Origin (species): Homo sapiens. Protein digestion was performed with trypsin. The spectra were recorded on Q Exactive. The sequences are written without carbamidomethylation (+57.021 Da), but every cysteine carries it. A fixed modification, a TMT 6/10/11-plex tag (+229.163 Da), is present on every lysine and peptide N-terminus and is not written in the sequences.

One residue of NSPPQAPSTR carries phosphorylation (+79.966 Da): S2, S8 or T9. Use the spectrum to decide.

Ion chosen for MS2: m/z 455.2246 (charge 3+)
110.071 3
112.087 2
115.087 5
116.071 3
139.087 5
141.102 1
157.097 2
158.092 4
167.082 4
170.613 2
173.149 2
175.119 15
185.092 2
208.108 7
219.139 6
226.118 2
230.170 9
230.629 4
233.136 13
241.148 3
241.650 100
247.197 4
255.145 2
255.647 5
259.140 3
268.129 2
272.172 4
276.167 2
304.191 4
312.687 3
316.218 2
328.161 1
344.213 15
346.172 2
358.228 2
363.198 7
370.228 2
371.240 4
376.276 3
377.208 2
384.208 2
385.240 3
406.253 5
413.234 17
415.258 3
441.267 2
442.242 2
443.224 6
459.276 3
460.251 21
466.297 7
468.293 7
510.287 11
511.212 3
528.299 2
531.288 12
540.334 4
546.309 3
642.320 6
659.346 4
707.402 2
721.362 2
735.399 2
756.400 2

Placement on S2 fits y3 at 363.198, y4 at 460.251 and y5 at 531.288; placement on S8 does not. The signal assigned to y3 at 363.198, y4 at 460.251 and y5 at 531.288 is compatible with S2 and not with T9. Modification site S2, peptide NS[+79.9663]PPQAPSTR.

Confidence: 99%
Peak annotations: 112.087 = imm R-NH3, 158.092 = y1-NH3, 175.119 = y1, 230.170 = intact tag, 230.629 = y4++, 259.140 = y2-NH3, 276.167 = y2, 316.218 = a1, 344.213 = b1, 346.172 = y3-NH3, 363.198 = y3, 413.234 = b2-H3PO4, 442.242 = y4-H2O, 443.224 = y4-NH3, 460.251 = y4, 510.287 = b3-H3PO4, 511.212 = b2, 531.288 = y5, 642.320 = y6-NH3, 659.346 = y6, 735.399 = b5-H3PO4, 756.400 = y7